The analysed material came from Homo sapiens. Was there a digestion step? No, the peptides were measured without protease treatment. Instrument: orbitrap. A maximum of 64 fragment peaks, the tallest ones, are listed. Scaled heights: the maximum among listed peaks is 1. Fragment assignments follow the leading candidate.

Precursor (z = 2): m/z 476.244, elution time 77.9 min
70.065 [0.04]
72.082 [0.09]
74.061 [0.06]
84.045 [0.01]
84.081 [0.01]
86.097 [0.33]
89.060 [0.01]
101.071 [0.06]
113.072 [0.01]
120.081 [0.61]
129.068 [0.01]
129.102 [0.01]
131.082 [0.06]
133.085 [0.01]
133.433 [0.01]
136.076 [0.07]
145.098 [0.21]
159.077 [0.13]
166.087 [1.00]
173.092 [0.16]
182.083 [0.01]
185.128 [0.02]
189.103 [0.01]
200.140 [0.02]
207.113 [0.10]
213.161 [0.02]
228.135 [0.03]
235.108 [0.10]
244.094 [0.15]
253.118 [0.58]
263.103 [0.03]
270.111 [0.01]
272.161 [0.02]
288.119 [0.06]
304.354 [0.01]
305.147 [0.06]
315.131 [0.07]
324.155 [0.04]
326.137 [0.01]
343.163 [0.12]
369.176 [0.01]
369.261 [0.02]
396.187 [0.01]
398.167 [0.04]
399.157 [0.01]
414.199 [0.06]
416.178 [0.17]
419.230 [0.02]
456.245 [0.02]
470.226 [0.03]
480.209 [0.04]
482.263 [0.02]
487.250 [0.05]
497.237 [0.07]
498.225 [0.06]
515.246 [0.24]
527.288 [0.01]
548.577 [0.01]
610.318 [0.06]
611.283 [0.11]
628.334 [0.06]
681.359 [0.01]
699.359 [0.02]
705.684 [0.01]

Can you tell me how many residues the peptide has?
Peptide length = 9 residues.

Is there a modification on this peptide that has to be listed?
No reportable modification.

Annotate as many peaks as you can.
72.082 = Imm-V | 74.061 = a(1)+ | 84.045 = Imm-Q-NH3 | 86.097 = Imm-L/I | 101.071 = Imm-Q | 120.081 = Imm-F | 131.082 = internal AS-CO | 145.098 = a(2)+ | 159.077 = internal AS | 166.087 = y(1)+ | 173.092 = b(2)+ | 185.128 = internal IA | 200.140 = internal QV-CO | 213.161 = internal VI | 228.135 = internal QV | 235.108 = y(2)-H2O+ | 244.094 = internal DQ | 253.118 = y(2)+ | 270.111 = b(3)-H2O+ | 272.161 = internal IAS | 288.119 = b(3)+ | 315.131 = internal ADQ | 324.155 = y(3)+ | 343.163 = internal DQV | 398.167 = b(4)-H2O+ | 414.199 = internal ADQV | 416.178 = b(4)+ | 419.230 = y(4)-H2O+ | 456.245 = internal DQVI | 487.250 = a(5)+ | 497.237 = b(5)-H2O+ | 498.225 = b(5)-NH3+ | 515.246 = b(5)+ | 610.318 = b(6)-H2O+ | 628.334 = b(6)+ | 681.359 = b(7)-H2O+

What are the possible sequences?
TADQVIASF 99%

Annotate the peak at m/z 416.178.
Ion: b(4)+. m/z: 416.178. Corresponds to the first 4 residues (TADQ), charge 1+.

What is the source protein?
Alpha-actinin-4 (ACTN4, O43707), residues 844 to 852.